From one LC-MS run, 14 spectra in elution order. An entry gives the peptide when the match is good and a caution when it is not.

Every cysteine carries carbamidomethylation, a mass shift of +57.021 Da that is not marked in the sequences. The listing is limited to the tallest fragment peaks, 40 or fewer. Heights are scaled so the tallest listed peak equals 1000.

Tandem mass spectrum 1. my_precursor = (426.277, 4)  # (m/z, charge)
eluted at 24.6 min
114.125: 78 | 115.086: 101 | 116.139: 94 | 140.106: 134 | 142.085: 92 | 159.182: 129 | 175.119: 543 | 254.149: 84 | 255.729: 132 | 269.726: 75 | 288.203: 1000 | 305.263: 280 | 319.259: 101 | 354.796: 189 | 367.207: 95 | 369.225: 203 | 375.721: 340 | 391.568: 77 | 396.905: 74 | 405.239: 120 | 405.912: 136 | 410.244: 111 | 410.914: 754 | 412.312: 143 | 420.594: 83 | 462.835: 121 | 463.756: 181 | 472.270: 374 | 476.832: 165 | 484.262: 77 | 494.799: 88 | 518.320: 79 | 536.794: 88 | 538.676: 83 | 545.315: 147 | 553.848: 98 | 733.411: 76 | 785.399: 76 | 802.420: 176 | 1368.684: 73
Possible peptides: {"(+32.06)-GK(+32.06)K(+32.06)QVVSEPQRPPR": 0.40}
Precursor neutral mass: 1701.079 Da
Fragment matches: 175.12 y1+, 269.73 b4++, 319.26 b5++, 367.21 y6-NH3++, 369.23 y3+, 375.72 y6++, 412.31 b7++, 476.83 b8++, 733.41 y6-NH3+

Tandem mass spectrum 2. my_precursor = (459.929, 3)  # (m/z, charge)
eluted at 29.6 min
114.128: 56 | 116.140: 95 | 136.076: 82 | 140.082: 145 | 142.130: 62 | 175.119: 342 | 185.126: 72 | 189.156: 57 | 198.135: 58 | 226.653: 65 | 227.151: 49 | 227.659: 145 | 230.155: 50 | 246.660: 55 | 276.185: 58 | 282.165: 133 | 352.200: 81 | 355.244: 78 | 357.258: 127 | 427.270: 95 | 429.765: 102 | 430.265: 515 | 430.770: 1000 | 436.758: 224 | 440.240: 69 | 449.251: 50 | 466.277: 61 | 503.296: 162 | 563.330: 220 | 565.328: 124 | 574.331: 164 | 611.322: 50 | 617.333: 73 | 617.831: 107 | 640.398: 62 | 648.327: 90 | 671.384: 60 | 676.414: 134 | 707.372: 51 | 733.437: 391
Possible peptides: no confident match
Precursor neutral mass: 1376.765 Da

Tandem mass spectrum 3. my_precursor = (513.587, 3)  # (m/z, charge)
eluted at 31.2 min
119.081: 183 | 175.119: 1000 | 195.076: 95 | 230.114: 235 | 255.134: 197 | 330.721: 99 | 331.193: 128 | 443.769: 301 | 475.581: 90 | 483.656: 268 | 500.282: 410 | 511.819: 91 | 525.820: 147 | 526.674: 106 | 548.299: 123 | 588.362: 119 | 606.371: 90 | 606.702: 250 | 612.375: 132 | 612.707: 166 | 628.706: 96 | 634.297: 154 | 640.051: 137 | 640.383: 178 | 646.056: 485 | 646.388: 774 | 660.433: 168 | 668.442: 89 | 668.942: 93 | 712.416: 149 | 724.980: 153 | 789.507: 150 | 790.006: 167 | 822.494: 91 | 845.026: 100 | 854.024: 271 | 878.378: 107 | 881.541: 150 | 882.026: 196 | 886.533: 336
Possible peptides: {"DK(+28.03)PYACDICGK(+28.03)R": 0.40}
Precursor neutral mass: 1537.739 Da
Fragment matches: 175.12 y1+, 255.13 b2-NH3+, 331.19 y5++, 548.30 y4+, 634.30 y10++, 878.38 b7+

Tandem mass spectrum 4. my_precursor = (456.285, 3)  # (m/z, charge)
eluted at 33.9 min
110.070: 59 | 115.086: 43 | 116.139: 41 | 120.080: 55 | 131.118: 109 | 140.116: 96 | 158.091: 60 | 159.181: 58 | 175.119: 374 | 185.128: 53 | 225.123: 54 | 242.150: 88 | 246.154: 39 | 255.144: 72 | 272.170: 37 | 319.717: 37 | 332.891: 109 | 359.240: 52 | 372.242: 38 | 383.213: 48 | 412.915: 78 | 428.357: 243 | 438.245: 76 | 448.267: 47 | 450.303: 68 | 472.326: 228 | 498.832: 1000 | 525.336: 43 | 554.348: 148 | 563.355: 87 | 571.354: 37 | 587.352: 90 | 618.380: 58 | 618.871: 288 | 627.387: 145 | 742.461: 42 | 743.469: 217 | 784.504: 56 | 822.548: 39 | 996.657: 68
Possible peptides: {"LQEPK(+28.03)K(+28.03)DLIAR": 0.90}
Modified residues: dimethylation on K5 and dimethylation on K6
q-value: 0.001
Protein's organism: Mus musculus
Precursor neutral mass: 1365.833 Da
Order not fixed by the main ion series: none
Fragment matches: 158.09 y1-NH3+, 175.12 y1+, 185.13 internal-IA, 225.12 b2-NH3+, 242.15 b2+, 246.15 y2+, 332.89 y8+++, 359.24 y3+, 372.24 y6++, 448.27 b7++, 450.30 y7++, 472.33 y4+, 498.83 y8++, 554.35 y9-H2O++, 563.36 y9++, 587.35 y5+, 618.38 y10-H2O++, 618.87 y10-NH3++, 627.39 y10++, 996.66 y8+

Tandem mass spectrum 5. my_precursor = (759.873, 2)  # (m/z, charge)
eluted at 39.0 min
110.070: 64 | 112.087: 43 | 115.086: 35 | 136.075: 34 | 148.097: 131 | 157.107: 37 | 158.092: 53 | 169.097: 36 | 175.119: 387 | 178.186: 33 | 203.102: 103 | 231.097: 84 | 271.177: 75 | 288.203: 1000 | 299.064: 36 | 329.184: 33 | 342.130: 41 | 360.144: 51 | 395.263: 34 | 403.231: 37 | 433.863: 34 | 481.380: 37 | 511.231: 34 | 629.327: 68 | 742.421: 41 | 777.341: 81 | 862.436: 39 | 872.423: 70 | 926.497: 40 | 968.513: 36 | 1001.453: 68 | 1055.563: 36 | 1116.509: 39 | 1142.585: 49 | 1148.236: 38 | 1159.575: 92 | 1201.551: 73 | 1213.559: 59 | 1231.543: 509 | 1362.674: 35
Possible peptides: {"SE(+14.02)ESSSRLPEDIR": 0.85}
Modified residues: methylation on E2
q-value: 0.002
Protein's organism: Mus musculus
Precursor neutral mass: 1517.731 Da
Order not fixed by the main ion series: S1-E2, S4-R7, P9-E10
Fragment matches: 112.09 Imm-R-NH3, 157.11 y1-H2O+, 158.09 y1-NH3+, 175.12 y1+, 203.10 a2+, 231.10 b2+, 271.18 y2-NH3+, 288.20 y2+, 342.13 b3-H2O+, 360.14 b3+, 403.23 y3+, 629.33 y5+, 742.42 y6+, 777.34 b7+, 872.42 b8-H2O+, 968.51 y8-NH3+, 1055.56 y9-NH3+, 1116.51 b10+, 1142.59 y10-NH3+, 1231.54 b11+

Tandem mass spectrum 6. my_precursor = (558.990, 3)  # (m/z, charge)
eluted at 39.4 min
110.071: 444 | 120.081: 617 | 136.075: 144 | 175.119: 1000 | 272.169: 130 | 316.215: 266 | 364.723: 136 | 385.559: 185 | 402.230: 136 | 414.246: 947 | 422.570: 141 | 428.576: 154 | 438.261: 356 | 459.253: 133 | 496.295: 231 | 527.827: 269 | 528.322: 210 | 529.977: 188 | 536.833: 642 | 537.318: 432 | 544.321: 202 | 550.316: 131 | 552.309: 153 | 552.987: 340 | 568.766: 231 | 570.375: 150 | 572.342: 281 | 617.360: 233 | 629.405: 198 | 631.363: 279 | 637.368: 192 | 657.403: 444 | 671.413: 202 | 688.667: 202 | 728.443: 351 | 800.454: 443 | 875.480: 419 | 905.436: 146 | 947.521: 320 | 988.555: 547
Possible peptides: {"STGK(+28.03)GIVEFASK(+28.03)PAAR": 0.85}
Modified residues: dimethylation on K4 and dimethylation on K12
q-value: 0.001
Protein's organism: Mus musculus
Precursor neutral mass: 1673.948 Da
Order not fixed by the main ion series: G3-K4, P13-A15
Fragment matches: 120.08 Imm-F, 175.12 y1+, 364.72 y7++, 402.23 b4+, 414.25 y4+, 438.26 y8++, 459.25 b5+, 496.30 y14+++, 529.98 y15+++, 552.31 y10++, 552.99 prec-H2O+++, 570.38 y5+, 572.34 b6+, 631.36 b12++, 637.37 y12++, 657.40 y6+, 671.41 b7+, 728.44 y7+, 800.45 b8+, 947.52 b9+

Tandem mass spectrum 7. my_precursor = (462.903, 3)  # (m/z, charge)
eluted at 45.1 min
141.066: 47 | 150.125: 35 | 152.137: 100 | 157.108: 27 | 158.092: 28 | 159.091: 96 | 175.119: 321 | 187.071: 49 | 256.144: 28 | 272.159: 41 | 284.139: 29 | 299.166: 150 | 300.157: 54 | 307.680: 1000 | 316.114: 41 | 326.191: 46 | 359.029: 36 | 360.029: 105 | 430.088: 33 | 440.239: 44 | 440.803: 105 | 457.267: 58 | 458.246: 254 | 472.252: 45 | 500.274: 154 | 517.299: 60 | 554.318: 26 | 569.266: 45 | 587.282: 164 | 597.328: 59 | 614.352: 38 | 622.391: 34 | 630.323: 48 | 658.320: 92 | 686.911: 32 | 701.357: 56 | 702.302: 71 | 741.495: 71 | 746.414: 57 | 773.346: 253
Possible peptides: {"ADEWK(+28.03)DPWRR": 0.85}
Modified residues: dimethylation on K5
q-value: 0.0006
Protein's organism: Mus musculus
Precursor neutral mass: 1385.687 Da
Order not fixed by the main ion series: A1-D2, W4-K5, W8-R9
Fragment matches: 157.11 y1-H2O+, 158.09 y1-NH3+, 159.09 Imm-W, 175.12 y1+, 187.07 b2+, 256.14 internal-PW-CO, 272.16 internal-K(+28.03)D, 284.14 internal-PW, 299.17 y4-NH3++, 307.68 y4++, 316.11 b3+, 440.24 internal-PWR, 472.25 internal-EWK(+28.03), 500.27 y3-NH3+, 517.30 y3+, 587.28 internal-DEWK(+28.03), 597.33 y4-NH3+, 614.35 y4+, 630.32 a5+, 658.32 b5+, 773.35 b6+

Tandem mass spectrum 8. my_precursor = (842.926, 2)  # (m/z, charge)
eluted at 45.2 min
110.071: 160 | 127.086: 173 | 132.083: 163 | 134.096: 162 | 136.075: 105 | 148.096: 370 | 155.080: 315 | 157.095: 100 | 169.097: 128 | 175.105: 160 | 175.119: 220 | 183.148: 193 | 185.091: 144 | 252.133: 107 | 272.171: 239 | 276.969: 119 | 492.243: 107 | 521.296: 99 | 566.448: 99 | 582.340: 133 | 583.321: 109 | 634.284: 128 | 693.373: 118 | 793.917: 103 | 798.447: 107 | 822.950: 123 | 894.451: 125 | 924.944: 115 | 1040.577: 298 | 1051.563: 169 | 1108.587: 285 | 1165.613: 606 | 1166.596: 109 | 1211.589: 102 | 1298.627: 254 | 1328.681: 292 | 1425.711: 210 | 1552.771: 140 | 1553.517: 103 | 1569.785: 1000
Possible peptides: {"(+28.03)-SSGPYGGGGQYFAK(+28.03)PR": 0.90}
Modified residues: dimethylation on the N-terminus and dimethylation on K14
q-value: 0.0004
Protein's organism: Mus musculus
Precursor neutral mass: 1683.837 Da
Order not fixed by the main ion series: S2-G3, G8-K14
Fragment matches: 127.09 internal-GP-CO, 136.08 Imm-Y, 155.08 internal-GP, 175.11 a2+, 175.12 y1+, 185.09 b2-H2O+, 272.17 y2+, 583.32 y11++, 634.28 b7+, 1051.56 y9+, 1108.59 y10+, 1165.61 y11+, 1328.68 y12+, 1425.71 y13+, 1552.77 y15-NH3+, 1569.79 y15+

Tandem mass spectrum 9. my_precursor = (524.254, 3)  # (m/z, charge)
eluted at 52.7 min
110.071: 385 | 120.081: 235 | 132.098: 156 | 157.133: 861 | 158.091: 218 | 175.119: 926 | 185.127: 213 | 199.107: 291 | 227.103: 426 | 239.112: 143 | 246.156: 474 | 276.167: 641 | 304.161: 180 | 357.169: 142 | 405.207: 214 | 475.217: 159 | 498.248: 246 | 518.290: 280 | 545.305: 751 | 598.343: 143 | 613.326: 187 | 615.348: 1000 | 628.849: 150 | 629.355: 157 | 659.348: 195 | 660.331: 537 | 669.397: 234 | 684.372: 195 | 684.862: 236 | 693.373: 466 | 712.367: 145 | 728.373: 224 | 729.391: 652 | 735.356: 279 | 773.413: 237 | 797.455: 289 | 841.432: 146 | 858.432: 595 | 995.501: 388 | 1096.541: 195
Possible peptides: no confident match
Precursor neutral mass: 1569.740 Da

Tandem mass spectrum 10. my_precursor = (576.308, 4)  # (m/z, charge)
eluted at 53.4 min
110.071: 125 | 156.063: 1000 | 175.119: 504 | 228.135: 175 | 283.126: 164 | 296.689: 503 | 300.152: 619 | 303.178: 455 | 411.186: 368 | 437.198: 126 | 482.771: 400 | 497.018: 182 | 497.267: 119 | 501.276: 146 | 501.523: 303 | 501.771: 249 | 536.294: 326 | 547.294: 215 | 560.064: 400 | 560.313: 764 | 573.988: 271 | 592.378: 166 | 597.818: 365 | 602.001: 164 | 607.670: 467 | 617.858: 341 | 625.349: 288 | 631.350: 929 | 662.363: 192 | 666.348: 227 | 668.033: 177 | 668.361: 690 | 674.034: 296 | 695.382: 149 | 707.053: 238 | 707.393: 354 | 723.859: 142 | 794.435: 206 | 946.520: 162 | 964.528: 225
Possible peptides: none found
Precursor neutral mass: 2301.203 Da

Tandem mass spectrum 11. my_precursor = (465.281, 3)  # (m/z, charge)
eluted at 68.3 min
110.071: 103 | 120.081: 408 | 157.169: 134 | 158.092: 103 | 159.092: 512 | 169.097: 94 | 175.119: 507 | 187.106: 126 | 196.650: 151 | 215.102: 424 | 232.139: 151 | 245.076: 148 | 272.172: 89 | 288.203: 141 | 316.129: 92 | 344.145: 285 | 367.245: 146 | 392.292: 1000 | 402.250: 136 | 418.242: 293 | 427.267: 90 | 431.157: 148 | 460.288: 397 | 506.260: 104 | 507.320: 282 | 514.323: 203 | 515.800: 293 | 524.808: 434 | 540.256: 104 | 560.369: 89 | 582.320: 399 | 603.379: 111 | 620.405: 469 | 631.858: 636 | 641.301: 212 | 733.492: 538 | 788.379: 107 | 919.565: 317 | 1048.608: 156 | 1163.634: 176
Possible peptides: {"(+32.06)-VVDEWLLDK(+32.06)GR": 0.90}
Modified residues: a deuterated dimethyl label on the N-terminus and a deuterated dimethyl label on K9
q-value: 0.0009
Precursor neutral mass: 1392.821 Da
Order not fixed by the main ion series: none
Fragment matches: 158.09 y1-NH3+, 159.09 Imm-W, 175.12 y1+, 187.11 internal-VD-CO, 196.65 y3++, 215.10 internal-VD, 232.14 y2+, 245.08 internal-DE, 316.13 internal-EW, 344.15 internal-VDE, 367.25 y6++, 392.29 y3+, 431.16 internal-DEW, 460.29 y7++, 507.32 y4+, 515.80 y8-H2O++, 524.81 y8++, 582.32 y9++, 603.38 y5-NH3+, 620.41 y5+, 631.86 y10++, 733.49 y6+, 919.57 y7+, 1048.61 y8+, 1163.63 y9+

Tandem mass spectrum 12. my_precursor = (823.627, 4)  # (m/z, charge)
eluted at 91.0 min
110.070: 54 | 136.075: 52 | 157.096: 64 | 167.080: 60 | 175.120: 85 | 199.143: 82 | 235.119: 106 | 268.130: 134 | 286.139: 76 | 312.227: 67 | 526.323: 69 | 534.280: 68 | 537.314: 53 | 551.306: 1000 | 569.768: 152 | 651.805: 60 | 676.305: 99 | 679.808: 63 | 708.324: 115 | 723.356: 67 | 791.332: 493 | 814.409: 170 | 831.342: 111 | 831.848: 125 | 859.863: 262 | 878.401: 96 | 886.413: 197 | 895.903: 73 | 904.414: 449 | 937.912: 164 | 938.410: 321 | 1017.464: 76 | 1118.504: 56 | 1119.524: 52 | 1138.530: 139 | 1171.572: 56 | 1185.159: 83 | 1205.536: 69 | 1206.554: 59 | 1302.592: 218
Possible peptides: unknown
Precursor neutral mass: 3290.479 Da

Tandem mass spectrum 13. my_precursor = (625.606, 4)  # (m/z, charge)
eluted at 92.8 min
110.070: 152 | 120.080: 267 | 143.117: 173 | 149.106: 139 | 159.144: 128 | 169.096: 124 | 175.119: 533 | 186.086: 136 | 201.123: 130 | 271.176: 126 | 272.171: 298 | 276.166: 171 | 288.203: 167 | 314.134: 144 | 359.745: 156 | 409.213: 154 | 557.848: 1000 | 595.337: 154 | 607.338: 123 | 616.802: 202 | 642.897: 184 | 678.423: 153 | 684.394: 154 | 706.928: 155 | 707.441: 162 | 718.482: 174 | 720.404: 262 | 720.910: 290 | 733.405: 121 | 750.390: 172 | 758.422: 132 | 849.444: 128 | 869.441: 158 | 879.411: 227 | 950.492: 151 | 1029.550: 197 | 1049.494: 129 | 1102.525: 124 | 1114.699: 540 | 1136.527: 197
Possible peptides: {"(+32.06)-GVPESLASGEGAGAGLPALDLAK(+32.06)AQR": 0.40}
Precursor neutral mass: 2498.395 Da
Fragment matches: 175.12 y1+, 186.09 internal-GAG, 314.13 internal-PES, 359.75 y6++, 557.85 y10++, 642.90 y12++, 678.42 y13++, 706.93 y14++, 718.48 y6+, 1114.70 y10+

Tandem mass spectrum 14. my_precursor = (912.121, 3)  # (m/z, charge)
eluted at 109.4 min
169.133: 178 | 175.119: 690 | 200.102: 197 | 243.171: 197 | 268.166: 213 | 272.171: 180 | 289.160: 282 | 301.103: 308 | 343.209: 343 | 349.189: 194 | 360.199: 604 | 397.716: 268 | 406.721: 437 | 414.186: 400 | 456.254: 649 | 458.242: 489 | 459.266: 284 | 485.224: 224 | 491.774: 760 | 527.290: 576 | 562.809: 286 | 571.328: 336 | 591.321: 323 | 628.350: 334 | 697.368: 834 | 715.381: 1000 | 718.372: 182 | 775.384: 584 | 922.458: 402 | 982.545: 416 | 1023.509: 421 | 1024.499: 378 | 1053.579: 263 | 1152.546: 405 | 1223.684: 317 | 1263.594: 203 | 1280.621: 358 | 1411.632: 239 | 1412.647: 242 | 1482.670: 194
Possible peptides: {"M(+15.99)ENSPDSPQPLELGVAAGR(+28.03)VSPPEGR": 0.35}
Precursor neutral mass: 2733.341 Da
Fragment matches: 175.12 y1+, 200.10 internal-AAG, 491.77 y9++, 527.29 y10++, 562.81 y11++, 982.55 y9+, 1053.58 y10+, 1223.68 y12+, 1280.62 b25++

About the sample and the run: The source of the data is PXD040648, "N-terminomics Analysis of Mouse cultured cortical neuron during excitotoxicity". The material is from Mus musculus. Sample details: strain: C57BL/6; material: primary cortical neurons (embryonic, 7 days in vitro); medium: neurobasal medium with B27; extract: N-terminal peptide enrichment (TAILS); fraction: fraction 2. Proteolysis was carried out with trypsin. The mass spectrometer used was LTQ Orbitrap, with HCD as the fragmentation method.